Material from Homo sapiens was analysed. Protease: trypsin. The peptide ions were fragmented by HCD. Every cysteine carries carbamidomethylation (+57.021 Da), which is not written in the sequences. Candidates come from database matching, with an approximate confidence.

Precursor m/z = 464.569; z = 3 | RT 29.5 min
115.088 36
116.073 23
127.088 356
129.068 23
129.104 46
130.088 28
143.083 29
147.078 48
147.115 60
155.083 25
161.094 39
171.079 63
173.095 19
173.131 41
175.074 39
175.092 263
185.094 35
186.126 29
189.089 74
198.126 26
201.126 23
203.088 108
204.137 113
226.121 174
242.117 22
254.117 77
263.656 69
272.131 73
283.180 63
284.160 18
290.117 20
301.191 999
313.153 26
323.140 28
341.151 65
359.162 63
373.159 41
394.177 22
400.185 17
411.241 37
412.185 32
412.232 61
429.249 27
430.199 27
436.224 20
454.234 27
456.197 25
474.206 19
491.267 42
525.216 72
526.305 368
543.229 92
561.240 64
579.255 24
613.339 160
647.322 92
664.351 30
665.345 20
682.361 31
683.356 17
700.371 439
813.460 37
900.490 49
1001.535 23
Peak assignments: y1 = 147.115; y2 = 204.137; y3 = 301.191; y4 = 429.249; y5 = 526.305; y5 2+ = 263.656; y6 = 613.339; y7 = 700.371; y8 = 813.460; y9 = 900.490; y10 = 1001.535; b2 = 203.088; b6 = 579.255; y1-H2O = 129.104; y1-NH3 = 130.088; y2-H2O = 186.126; y3-H2O = 283.180; y4-H2O = 411.241; y7-H2O = 682.361; b4-H2O = 373.159; b5-H2O = 474.206; b6-H2O = 561.240; a2 = 175.092; int. PG-CO = 127.088; int. SS-CO = 147.078; int. PG = 155.083; int. ST-CO = 161.094; int. ST-H2O = 171.079; int. SI-CO = 173.131; int. SS = 175.074; int. SP = 185.094; int. ST = 189.089; int. PQ-CO = 198.126; int. SI = 201.126; int. PQ = 226.121; int. SPQ = 313.153; int. SSPQ = 400.185
Call: AMSTTSISSPQPGK
Conf.: secure
Modifications: none
Calculated monoisotopic mass: 1390.6762 Da
Matched intensity: 79%
Source protein: Drebrin-like protein (DBNL, Q9UJU6)
Residues: 267-280
Precursor neutral mass: 1390.685 Da
Order not fixed by the main ion series: A1-M2, S3-T4